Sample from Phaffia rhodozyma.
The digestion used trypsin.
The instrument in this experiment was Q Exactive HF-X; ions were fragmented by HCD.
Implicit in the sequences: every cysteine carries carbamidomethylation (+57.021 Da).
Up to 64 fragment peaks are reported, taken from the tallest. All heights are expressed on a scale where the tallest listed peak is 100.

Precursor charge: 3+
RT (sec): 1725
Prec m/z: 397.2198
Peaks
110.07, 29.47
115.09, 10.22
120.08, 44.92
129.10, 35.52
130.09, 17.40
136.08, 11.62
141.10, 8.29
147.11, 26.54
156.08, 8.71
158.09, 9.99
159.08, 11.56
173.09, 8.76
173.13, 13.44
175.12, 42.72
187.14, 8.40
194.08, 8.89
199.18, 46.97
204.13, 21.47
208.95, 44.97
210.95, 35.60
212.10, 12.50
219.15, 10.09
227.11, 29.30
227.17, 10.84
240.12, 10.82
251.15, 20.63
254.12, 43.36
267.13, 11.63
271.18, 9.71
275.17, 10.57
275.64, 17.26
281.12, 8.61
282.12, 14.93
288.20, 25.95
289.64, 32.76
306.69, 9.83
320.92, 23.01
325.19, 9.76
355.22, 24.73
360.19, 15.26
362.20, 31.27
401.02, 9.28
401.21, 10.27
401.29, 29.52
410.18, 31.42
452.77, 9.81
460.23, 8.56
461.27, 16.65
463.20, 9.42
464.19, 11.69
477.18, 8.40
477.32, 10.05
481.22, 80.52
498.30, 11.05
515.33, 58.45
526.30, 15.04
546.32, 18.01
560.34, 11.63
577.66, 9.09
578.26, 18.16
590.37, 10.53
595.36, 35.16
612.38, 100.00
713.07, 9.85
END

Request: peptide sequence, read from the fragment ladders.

A neutral mass of 1188.638 Da follows from the precursor at m/z 397.2198 with charge 3+.

y ladder from the C-terminus, baseline water + proton = 19.018:
y1 175.12: +156.10 = R
y2 288.20: +113.08 = L/I
y3 401.29: +113.09 = L/I
y4 515.33: +114.04 = N
y5 612.38: +97.05 = P
Last y ion to whole peptide (MH+): 577.26 = residues left unassigned

With a proton (1.007) as the starting point, the b ladder from the N-terminus reads:
b ion 282.12: +281.11 = residues left unassigned
b ion 410.18: +128.06 = Q
b ion 481.22: +71.04 = A

b 481.22 plus y 612.38 differs from the neutral mass plus two protons by 97.05 = P

These singly charged ions give only part of the sequence: [281.11 Da]QAPPNLLR. Each L may be isoleucine.

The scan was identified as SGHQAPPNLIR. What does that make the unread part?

SGH weighs 281.112, for the gap of 281.11.
Its calculated mass is 1188.636 Da, and the precursor gives 1188.638.

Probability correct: 0.99
Marked peaks:
mz,ion
175.12,y(1)
288.20,y(2)
401.29,y(3)
515.33,y(4)
612.38,y(5)
306.69,y(5)++
355.22,y(6)++
282.12,b(3)
410.18,b(4)
481.22,b(5)
289.64,b(6)++
158.09,y(1)-NH3
271.18,y(2)-NH3
498.30,y(4)-NH3
595.36,y(5)-NH3
463.20,b(5)-H2O
464.19,b(5)-NH3
281.12,b(6)-NH3++
199.18,internal LI-CO
212.10,internal PN
227.17,internal LI
325.19,internal PNL
110.07,imm(H)